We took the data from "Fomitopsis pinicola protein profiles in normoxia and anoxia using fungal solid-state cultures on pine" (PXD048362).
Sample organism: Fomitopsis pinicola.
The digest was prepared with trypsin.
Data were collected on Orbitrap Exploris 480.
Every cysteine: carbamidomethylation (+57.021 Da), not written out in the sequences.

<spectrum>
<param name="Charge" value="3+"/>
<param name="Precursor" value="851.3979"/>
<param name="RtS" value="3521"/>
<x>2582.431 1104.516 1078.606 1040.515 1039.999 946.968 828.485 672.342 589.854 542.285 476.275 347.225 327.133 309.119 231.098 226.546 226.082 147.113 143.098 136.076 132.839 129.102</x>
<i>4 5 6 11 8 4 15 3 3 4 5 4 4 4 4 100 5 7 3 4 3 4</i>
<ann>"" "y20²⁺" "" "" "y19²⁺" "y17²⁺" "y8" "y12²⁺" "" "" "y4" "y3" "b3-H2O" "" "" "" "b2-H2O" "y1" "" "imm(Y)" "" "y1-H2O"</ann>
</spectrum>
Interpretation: ENTEGEYSGLEHQSYPGVVESLK
Certainty: 0.90
Alternatives: none close
Modified residues: none | Formula: C110H166N28O42 | Calculated mass: 2551.1714 Da | Mass error: +0.2 ppm | Matched intensity: 33% | Bonds covered: 8 of 22 | Precursor neutral mass: 2551.172 Da | Stretches of unproven order: E1-T3, G5-E6, Y7-E11, H12-Y15, P16-V19, S21-L22